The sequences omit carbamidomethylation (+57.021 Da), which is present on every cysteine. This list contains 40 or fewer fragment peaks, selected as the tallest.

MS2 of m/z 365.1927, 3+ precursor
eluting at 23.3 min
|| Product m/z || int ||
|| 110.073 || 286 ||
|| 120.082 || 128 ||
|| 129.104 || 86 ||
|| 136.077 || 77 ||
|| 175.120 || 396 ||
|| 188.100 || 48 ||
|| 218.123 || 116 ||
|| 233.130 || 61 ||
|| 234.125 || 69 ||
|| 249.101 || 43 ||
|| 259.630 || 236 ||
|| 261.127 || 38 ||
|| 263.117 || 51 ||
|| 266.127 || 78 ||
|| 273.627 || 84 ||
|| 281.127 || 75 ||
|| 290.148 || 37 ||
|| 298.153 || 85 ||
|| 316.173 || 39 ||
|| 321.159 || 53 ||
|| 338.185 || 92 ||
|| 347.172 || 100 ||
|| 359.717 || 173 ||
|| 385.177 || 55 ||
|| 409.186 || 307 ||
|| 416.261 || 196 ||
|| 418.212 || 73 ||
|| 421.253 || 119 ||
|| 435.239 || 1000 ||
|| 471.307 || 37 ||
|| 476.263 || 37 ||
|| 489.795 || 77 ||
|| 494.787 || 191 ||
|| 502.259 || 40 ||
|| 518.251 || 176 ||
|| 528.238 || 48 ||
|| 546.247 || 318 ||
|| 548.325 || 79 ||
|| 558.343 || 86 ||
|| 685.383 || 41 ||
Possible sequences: {"[Acetyl]-THQHIPYR": 0.99}
Mods: acetylation on the N-terminus
Precursor error: +8.9 ppm
Bonds covered: 6 of 7
Residues the ladder does not order: T1-H2
Fragment assignments: 110.073 [imm H]; 136.077 [imm Y]; 175.120 [y1]; 218.123 [y3^2+]; 233.130 [int PY-CO]; 261.127 [int PY]; 263.117 [b2-H2O]; 266.127 [int HQ]; 273.627 [b4^2+]; 281.127 [b2]; 321.159 [y2-NH3]; 338.185 [y2]; 409.186 [b3]; 418.212 [y3-NH3]; 435.239 [y3]; 476.263 [int QHIP]; 518.251 [a4]; 528.238 [b4-H2O]; 546.247 [b4]; 548.325 [y4]; 685.383 [y5]

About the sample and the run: The origin of the sample is Homo sapiens. Digested with trypsin. Fragmentation was done with HCD.